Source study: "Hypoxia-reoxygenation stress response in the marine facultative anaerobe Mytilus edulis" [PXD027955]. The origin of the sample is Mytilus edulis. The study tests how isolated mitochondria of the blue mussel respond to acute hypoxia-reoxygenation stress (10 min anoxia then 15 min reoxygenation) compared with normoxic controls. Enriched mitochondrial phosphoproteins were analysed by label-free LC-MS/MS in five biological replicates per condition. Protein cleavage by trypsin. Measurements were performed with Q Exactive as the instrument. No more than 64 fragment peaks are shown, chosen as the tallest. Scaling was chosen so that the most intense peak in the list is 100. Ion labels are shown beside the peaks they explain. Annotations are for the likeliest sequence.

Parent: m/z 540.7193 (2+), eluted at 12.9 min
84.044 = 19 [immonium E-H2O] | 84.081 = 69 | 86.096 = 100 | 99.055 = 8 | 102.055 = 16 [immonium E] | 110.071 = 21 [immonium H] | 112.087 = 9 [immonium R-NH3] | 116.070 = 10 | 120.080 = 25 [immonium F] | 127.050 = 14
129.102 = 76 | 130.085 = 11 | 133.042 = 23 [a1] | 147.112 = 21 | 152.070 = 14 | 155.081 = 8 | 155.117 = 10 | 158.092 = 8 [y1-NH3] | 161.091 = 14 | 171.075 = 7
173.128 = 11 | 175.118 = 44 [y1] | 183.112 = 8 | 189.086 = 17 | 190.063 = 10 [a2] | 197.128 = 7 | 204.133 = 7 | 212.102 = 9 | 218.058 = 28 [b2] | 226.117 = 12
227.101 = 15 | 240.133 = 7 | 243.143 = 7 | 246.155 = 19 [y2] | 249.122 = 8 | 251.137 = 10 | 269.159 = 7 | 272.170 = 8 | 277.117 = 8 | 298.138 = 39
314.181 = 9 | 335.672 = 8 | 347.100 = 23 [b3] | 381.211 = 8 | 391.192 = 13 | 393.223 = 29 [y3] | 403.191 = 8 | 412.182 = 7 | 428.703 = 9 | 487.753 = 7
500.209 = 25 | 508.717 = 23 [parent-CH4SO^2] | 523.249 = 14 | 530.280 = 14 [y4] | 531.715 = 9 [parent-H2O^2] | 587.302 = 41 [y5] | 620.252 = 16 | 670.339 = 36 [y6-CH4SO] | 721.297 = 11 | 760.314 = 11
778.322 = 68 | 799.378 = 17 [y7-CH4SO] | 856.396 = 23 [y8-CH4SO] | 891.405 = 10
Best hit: C(cam)GEM(ox)GHFAR
ID confidence: 99%
Modified residues: carbamidomethylation on C1 and oxidation on M4
Chemical formula: C43H65N15O14S2
Precursor mass error: -3.4 ppm
Intensity explained: 36%
Backbone bonds with an ion: 7 of 8
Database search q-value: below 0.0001
Likely also present: TSIGTGNNC(cam)R, 2+, precursor 540.25. Ions: b2 189.086, y5 620.252, y6 721.297, y7 778.322, y8 891.405